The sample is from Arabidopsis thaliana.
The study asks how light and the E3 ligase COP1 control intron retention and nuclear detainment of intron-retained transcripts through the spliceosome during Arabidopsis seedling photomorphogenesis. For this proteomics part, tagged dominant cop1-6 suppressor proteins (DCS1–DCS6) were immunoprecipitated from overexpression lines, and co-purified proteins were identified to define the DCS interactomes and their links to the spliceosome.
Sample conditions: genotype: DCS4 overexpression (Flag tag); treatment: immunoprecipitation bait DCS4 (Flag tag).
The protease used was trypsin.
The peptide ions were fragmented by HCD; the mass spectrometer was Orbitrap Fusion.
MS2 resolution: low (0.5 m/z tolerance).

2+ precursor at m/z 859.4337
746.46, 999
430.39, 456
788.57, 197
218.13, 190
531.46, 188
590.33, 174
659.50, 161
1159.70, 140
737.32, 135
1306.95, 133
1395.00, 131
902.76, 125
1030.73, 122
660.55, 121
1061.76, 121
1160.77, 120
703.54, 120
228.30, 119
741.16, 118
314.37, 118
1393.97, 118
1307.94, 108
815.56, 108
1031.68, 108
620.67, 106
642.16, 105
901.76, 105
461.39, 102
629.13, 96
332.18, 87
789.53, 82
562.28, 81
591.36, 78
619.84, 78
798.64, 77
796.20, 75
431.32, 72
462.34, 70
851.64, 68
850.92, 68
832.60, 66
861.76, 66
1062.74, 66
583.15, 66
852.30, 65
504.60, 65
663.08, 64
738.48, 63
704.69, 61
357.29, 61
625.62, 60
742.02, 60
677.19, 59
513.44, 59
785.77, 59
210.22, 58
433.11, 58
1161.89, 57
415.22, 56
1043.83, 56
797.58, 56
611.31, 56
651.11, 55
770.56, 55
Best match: KVPSFEELEQTPDAK (confidence 99%)
Molecular formula: C76H120N18O27
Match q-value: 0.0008
Observed mass: 1716.853 Da
Peptide ends: one end was not made by the enzyme
Fragment ions: 430.39 [y4]; 788.57 [y7]; 531.46 [y5]; 659.50 [y6]; 1159.70 [y10]; 1306.95 [y11]; 1030.73 [y9]; 1160.77 [y10 isotope]; 228.30 [b2]; 1393.97 [y12]; 1307.94 [y11 isotope]; 901.76 [y8]; 789.53 [y7 isotope]; 431.32 [y4 isotope]; 513.44 [y5-H2O]; 210.22 [b2-H2O]; 770.56 [y7-H2O]